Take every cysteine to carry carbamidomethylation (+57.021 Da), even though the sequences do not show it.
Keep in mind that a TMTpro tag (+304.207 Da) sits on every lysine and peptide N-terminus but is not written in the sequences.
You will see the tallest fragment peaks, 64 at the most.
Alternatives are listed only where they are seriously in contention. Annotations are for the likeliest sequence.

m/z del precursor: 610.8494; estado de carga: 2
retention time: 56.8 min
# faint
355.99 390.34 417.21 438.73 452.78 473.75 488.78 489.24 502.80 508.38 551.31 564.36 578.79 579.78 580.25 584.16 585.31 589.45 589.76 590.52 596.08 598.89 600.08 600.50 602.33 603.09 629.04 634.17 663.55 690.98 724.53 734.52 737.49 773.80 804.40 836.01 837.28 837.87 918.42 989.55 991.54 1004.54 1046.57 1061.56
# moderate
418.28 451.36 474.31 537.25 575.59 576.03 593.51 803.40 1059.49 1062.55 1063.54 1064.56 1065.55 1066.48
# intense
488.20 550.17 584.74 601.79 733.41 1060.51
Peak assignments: a1 = 390.34; y4 = 417.21; b1 = 418.28; y5 = 488.20; b3-H2O = 600.50; p-H2O++ = 601.79; b4 = 733.41; b4 isotope = 734.52; y8 = 803.40; b6 = 918.42; b7 = 989.55; b8 = 1046.57
Proposed peptide: LSLDANAGR
Probability: 99%
Runners-up: none
Monoisotopic mass: 1219.6845 Da | Mass error: -0.2 ppm | Backbone bonds with an ion: 6 of 8 | From protein: Siderophore biosynthesis non-ribosomal peptide synthetase modules (KY5_3423, A0A291Q9R1) | Residues: 399-407 | Organism: Streptomyces formicae | Neutral mass: 1219.684 Da | Residues the ladder does not order: S2-D4

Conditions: The origin of the sample is Streptomyces formicae. Recorded for this sample: material: whole-cell biomass; medium: SFM agar; time: 5 days growth. Protein cleavage by trypsin. These are CID spectra acquired on Orbitrap Eclipse. Fragment masses are of low resolution, good to about 0.5 m/z.